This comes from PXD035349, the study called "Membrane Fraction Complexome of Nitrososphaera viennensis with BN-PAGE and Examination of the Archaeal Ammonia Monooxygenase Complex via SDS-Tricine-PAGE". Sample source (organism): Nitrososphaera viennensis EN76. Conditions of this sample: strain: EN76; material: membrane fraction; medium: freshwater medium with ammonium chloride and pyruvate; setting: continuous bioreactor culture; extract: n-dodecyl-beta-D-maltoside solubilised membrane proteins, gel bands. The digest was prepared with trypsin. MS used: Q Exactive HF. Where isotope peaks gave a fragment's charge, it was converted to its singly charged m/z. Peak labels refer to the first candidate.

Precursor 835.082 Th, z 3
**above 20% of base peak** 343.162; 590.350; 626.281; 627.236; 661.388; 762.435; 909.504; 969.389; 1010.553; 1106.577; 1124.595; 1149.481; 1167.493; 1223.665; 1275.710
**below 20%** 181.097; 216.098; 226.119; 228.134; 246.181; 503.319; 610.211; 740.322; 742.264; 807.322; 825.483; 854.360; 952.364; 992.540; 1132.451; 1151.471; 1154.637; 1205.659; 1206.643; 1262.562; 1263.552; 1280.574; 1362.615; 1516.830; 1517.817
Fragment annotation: 246.181 y2, 503.319 y5, 590.350 y6, 661.388 y7, 762.435 y8, 909.504 y9, 1010.553 y10, 1124.595 y11, 1223.665 y12, 228.134 b2, 343.162 b3, 626.281 b6, 740.322 b7, 854.360 b8, 969.389 b9, 1167.493 b11, 1280.574 b12, 992.540 y10-H2O, 1106.577 y11-H2O, 1205.659 y12-H2O, 1206.643 y12-NH3, 1516.830 y15-H2O, 1517.817 y15-NH3, 952.364 b9-NH3, 1149.481 b11-H2O, 1262.562 b12-H2O, 1263.552 b12-NH3, 1362.615 b13-NH3, 216.098 internal NT, 627.236 internal PDANND
Ranking: {"INDPDANNDPTLVNTFTASSAVVK": 0.99}
Molecular formula: C107H171N29O40; Monoisotopic mass: 2502.2238 Da; Backbone bonds with an ion: 16 of 23; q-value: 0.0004; Source protein: Uncharacterized protein (NVIE_016740, A0A060HS03); Position in protein: 212-235; Species: Nitrososphaera viennensis; Precursor neutral mass: 2502.224 Da; Order taken from the database: I1-N2, P4-A6, P10-T11, S20-V22, V23-K24